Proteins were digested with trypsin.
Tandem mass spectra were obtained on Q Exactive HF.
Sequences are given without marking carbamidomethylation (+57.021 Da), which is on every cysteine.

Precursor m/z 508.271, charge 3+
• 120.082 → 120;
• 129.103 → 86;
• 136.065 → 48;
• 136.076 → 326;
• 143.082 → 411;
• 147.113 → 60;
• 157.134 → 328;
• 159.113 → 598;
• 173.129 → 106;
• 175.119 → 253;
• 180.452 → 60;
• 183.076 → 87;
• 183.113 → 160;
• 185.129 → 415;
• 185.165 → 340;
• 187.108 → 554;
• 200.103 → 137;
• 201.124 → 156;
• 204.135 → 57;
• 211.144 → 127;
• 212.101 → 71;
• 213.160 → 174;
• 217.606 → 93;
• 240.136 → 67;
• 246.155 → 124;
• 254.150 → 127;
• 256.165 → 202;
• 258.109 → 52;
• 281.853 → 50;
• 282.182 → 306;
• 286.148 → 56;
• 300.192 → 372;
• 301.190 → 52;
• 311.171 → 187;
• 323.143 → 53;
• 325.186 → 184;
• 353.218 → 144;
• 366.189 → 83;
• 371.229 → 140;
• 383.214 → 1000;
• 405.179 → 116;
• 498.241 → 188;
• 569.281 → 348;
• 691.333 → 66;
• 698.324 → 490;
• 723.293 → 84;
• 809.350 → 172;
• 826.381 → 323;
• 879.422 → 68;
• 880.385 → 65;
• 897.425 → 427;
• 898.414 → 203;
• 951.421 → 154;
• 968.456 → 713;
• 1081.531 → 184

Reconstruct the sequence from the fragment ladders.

With m/z 508.271 and charge 3+, the precursor has a neutral mass of 1521.791 Da.

y-ion series, C-terminus onward, starting at 19.018 (water plus a proton):
y1 175.119: +156.101 = R
y2 246.155: +71.036 = A
y3 383.214: +137.059 = H
y4 498.241: +115.027 = D
y5 569.281: +71.040 = A
y6 698.324: +129.043 = E
y7 826.381: +128.057 = Q
y8 897.425: +71.044 = A
y9 968.456: +71.031 = A
y10 1081.531: +113.075 = L/I
The whole peptide (MH+) lies 441.27 above the last y ion, matching a gap, left open

b series from the N-terminal end, starting value H+ (1.007):
b2 143.082: +142.075 = perhaps A + A
b3 256.165: +113.083 = L/I

b 256.165 plus y 1081.531 differs from the neutral mass plus two protons by 186.11 = a gap that may be S + V (this step gives no order)

Combined: [142.075]L[186.11]LAAQEADHAR. These steps give only the mass of each gap. L = Leu or Ile.

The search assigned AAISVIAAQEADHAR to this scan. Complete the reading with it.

142.075 = AA (calculated 142.074)
186.11 = SV (calculated 186.100)
Its calculated mass is 1521.790 Da, and the precursor gives 1521.791.

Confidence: secure, 99%
Peak labels:
ion	m/z
y1+	175.12
y2+	246.16
y3+	383.21
y4+	498.24
y5+	569.28
y6+	698.32
y7+	826.38
y8+	897.43
y9+	968.46
y10+	1081.53
b2+	143.08
b3+	256.17
y3-NH3+	366.19
y7-NH3+	809.35
y7-NH3++	405.18
y8-NH3+	880.39
y9-NH3+	951.42
b4-H2O+	325.19
int AI-CO	157.13
int SV-CO	159.11
int IS-CO	173.13
int IS-H2O	183.11
int AI	185.13
int VI-CO	185.17
int SV	187.11
int AQ	200.10
int IS	201.12
int VI	213.16
int QE	258.11
int ISV-H2O	282.18
int ISV	300.19
int AISV	371.23